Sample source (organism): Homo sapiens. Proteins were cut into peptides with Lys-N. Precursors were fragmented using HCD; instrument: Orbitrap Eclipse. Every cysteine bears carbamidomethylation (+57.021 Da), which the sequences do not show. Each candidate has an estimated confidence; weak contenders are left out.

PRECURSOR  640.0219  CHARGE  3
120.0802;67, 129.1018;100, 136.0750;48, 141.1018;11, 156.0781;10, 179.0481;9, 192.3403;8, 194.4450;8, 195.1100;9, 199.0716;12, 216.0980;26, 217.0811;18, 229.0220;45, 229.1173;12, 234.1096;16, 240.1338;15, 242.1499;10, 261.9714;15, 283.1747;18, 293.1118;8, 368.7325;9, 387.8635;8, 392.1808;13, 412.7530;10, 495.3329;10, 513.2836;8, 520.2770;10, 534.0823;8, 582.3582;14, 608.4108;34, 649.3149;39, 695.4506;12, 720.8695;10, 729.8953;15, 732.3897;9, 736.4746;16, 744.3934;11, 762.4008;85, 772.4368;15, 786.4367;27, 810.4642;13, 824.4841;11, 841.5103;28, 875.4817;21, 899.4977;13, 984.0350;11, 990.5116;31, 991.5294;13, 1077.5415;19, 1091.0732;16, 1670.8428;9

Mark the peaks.
234.1096 is y2 +QS, 841.5103 is y8, 520.2770 is b4, 649.3149 is b5 +E, 762.4008 is b6 +L, 875.4817 is b7 +L, 990.5116 is b8 +D, 1077.5415 is b9 +S, 729.8953 is b13 2+, 786.4367 is b14 2+ +L, 216.0980 is y2-H2O, 217.0811 is y2-NH3, 824.4841 is y8-NH3, 412.7530 is y8-NH3 2+, 513.2836 is y10-H2O 2+, 240.1338 is b2-H2O, 744.3934 is b6-H2O, 229.1173 is internal-EV, 242.1499 is internal-LQ, 283.1747 is internal-PGK, 293.1118 is internal-YE, 392.1808 is internal-EVY, 608.4108 is internal-PGKVLL, 136.0750 is imm(Y)

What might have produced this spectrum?
KEVYELLDSPGKVLLQS - 0.99